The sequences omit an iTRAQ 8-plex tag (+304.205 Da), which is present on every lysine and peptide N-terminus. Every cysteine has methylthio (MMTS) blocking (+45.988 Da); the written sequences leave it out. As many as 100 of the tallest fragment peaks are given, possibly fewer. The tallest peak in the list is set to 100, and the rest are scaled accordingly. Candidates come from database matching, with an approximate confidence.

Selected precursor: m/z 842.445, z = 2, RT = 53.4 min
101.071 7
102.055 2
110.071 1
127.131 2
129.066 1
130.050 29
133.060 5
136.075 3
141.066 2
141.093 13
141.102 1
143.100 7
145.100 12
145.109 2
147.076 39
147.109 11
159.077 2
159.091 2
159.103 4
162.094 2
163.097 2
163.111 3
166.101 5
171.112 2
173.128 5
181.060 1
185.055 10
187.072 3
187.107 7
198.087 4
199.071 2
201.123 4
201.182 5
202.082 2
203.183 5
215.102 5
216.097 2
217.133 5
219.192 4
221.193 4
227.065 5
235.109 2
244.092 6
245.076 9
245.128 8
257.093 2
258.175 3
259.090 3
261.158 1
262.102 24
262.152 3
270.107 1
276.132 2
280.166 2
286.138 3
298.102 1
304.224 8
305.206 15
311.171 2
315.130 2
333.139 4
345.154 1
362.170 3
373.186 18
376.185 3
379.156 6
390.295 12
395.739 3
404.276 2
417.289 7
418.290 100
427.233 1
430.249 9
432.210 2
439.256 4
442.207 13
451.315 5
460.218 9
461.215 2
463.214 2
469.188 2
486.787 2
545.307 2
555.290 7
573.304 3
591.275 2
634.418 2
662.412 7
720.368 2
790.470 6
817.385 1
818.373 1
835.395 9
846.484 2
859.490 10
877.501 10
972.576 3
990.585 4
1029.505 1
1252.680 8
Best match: LPFQSIFDVADQ
How sure: 0.99
Formula: C71[13C]7H118N17[15N]O23
Theoretical neutral mass: 1682.8822 Da
Explained intensity: 61%
Fragment matches: b1 418.29, y1 147.08, y1-NH3 130.05, y2 262.10, internal PFQ 373.19, a1 390.30, b5-H2O 859.49, b5 877.50, y2-NH3 245.08, internal PFQS 460.22, b8 1252.68, internal PF 245.13, b3 662.41, Q immonium 101.07, internal DV-CO 187.11, y2-H2O 244.09, b4 790.47, internal PF-CO 217.13, internal SI-CO 173.13, internal DV 215.10, y3 333.14, internal SI 201.12, b6 990.59, internal QS-H2O 198.09, internal DVA 286.14, internal FDV 362.17, internal AD 187.07, b6-H2O 972.58, internal IFD 376.19, internal AD-CO 159.08, internal QS 216.10, internal VA 171.11, y3-H2O 315.13, internal SIFD 463.21, a3 634.42, internal FQ 276.13, y4 432.21, internal PFQSIF 720.37, internal IF 261.16, y1-H2O 129.07

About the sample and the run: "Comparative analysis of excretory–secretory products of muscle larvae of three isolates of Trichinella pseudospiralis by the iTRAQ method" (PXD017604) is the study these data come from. Material from Trichinella pseudospiralis was analysed. Digestion enzyme: trypsin. Analysis was carried out on Q Exactive.